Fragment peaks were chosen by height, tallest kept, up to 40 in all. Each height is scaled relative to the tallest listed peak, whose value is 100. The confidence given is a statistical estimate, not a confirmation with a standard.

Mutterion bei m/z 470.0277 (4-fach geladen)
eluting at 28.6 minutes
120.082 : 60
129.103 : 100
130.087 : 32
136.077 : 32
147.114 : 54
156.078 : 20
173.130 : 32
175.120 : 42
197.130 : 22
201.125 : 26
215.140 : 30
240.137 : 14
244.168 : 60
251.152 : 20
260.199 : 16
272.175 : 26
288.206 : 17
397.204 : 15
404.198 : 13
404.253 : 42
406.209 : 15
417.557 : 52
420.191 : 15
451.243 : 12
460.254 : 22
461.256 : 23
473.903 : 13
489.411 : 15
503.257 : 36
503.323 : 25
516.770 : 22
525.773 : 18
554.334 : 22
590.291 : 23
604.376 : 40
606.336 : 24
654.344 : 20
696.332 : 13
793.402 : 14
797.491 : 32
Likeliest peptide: KQM[+15.9949]VIDVLHPGKATVPK
Posterior probability: 90%
Close rivals: none in contention
Molecular formula: C84H145N23O23S | Theoretical neutral mass: 1876.0604 Da | Mass error: +11.3 ppm | Backbone bonds with an ion: 6 of 16 | Protein: Small ribosomal subunit protein eS24 (RPS24, P62847) | Residues: 21-37 | Organism: Homo sapiens
Assignments: y1-H2O = 129.103, y2 = 244.168, y1 = 147.114, b4 = 503.257, y8 = 797.491, y1-NH3 = 130.087, y6³⁺ = 215.140, int(PGKATV) = 554.334, b2-NH3 = 240.137, b3 = 404.198

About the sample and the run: The sample comes from Homo sapiens. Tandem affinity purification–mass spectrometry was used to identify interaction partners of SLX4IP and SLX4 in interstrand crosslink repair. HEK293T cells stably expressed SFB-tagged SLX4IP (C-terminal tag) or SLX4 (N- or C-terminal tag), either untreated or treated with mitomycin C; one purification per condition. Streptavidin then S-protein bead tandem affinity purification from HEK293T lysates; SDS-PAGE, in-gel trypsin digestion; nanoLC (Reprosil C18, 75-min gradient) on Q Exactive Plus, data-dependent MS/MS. Recorded for this sample: strain: HEK293T; material: cells; treatment: untreated; extract: tandem affinity purification (streptavidin and S-protein beads). The digestion used trypsin. Acquired with HCD fragmentation.